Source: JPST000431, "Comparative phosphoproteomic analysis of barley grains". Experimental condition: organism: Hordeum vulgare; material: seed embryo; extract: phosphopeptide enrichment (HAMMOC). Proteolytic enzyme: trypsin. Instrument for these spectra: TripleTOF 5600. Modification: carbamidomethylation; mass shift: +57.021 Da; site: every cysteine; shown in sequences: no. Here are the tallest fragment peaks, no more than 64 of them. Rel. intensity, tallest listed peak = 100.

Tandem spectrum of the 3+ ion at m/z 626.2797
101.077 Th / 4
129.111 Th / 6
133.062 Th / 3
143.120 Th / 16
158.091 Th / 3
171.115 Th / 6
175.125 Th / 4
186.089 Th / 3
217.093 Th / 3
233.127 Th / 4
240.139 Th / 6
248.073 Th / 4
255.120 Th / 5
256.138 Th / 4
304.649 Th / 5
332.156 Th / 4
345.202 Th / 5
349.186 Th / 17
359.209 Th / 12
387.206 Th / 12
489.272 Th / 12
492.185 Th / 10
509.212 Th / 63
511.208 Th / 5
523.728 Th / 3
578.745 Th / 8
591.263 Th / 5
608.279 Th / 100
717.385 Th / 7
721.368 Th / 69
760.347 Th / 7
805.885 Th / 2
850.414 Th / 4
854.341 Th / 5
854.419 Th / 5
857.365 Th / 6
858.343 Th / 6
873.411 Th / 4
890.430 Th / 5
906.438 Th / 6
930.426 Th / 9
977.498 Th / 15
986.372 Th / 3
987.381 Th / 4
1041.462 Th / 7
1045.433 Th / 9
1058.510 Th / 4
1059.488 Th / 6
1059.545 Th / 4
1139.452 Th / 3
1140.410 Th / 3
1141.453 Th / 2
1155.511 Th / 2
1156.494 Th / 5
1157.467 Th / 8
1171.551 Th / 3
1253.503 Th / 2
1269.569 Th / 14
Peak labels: 349.186 y3 +SSR, 509.212 y4 +C, 608.279 y5 +V, 304.649 y5++, 721.368 y6 +I, 906.438 y8 +GQ, 171.115 b2 +AV, 857.365 b7, 1156.494 b10 +NGQ, 578.745 b10++, 1269.569 b11 +I, 158.091 y1-NH3, 332.156 y3-NH3, 492.185 y4-NH3, 591.263 y5-NH3, 854.419 y15-H3PO4++, 240.139 b3-H3PO4, 387.206 b4-H3PO4, 873.411 b8-H3PO4, 930.426 b9-H3PO4, 1058.510 b10-H3PO4, 1139.452 b10-NH3, 143.120 a2, 186.089 int(GQ), 248.073 int(CS)
Best match: AVS[Phospho]FKDENGQIVCSSR - 99%
PTMs: phosphorylation on S3
Calculated mass: 1875.8186 Da
Error: -0.7 ppm
Explained intensity: 69%
Cleavages seen: 7 of 15
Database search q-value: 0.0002
Residues the ladder does not order: A1-V2, S3-E7, G9-Q10, S14-R16